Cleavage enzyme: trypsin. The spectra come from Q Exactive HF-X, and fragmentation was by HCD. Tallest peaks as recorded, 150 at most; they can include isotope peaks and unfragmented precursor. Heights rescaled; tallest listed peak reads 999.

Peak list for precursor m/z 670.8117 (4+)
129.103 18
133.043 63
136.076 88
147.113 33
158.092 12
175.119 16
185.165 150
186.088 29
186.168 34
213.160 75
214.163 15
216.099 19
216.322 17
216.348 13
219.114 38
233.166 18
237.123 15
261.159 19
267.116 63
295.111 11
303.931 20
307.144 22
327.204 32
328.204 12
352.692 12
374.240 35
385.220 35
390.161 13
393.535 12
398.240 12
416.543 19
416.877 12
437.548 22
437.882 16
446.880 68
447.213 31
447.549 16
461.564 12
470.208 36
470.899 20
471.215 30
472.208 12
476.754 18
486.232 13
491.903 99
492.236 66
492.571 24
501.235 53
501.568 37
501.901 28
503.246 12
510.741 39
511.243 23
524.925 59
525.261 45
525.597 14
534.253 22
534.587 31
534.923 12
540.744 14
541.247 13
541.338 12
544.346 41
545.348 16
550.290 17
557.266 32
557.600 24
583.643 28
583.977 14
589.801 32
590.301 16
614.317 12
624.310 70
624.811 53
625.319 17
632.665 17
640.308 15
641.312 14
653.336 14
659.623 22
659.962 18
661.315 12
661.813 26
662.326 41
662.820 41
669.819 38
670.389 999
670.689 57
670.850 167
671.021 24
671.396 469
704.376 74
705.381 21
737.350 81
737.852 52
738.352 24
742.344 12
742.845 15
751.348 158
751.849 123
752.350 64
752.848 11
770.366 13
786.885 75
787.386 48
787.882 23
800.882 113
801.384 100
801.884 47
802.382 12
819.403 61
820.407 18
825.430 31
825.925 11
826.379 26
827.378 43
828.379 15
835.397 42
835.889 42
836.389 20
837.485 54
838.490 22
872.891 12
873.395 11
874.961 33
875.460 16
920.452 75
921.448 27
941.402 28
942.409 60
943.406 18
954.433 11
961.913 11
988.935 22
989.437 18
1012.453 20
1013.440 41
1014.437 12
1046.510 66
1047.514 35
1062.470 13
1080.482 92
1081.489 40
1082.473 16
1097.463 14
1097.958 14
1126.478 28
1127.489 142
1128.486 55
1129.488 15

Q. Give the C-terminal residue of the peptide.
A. K, that is, lysine.

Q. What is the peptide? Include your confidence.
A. {"LRDHHRHPEC[Carbamidomethyl]YVC[Carbamidomethyl]TDC[Carbamidomethyl]GINLK": "very high"}

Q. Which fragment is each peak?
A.
* 129.10 = y1-H2O
* 133.04 = imm(C(cam))
* 136.08 = imm(Y)
* 147.11 = y1
* 352.69 = y6²⁺
* 374.24 = y3
* 385.22 = b3
* 393.54 = b9³⁺
* 446.88 = b10³⁺
* 447.21 = b10³⁺ iso1
* 447.55 = b10³⁺ iso2
* 476.75 = b7²⁺
* 501.24 = b11³⁺
* 501.57 = b11³⁺ iso1
* 501.90 = b11³⁺ iso2
* 534.25 = b12³⁺
* 534.59 = b12³⁺ iso1
* 534.92 = b12³⁺ iso2
* 540.74 = y9²⁺
* 541.25 = y9²⁺ iso1
* 544.35 = y5
* 545.35 = y5 iso1
* 589.80 = b9²⁺
* 590.30 = b9²⁺ iso1
* 659.62 = b15³⁺
* 659.96 = b15³⁺ iso1
* 704.38 = y6
* 705.38 = y6 iso1
* 742.34 = b11-H2O²⁺
* 742.85 = b11-H2O²⁺ iso1
* 751.35 = b11²⁺
* 751.85 = b11²⁺ iso1
* 752.35 = b11²⁺ iso2
* 752.85 = b11²⁺ iso3
* 800.88 = b12²⁺
* 801.38 = b12²⁺ iso1
* 801.88 = b12²⁺ iso2
* 802.38 = b12²⁺ iso3
* 819.40 = y7
* 820.41 = y7 iso1
* 920.45 = y8
* 921.45 = y8 iso1
* 988.94 = b15²⁺
* 989.44 = b15²⁺ iso1
* 1062.47 = y9-H2O
* 1080.48 = y9
* 1081.49 = y9 iso1
* 1097.46 = b17²⁺
* 1097.96 = b17²⁺ iso1
Likely also present: LVNADGEAVYC[Carbamidomethyl]K [z=2] - b2 213.16, y2 307.14, b3 327.20, b4 398.24, y3 470.21, b8 770.37, y7 826.38, y8 941.40, y10 1126.48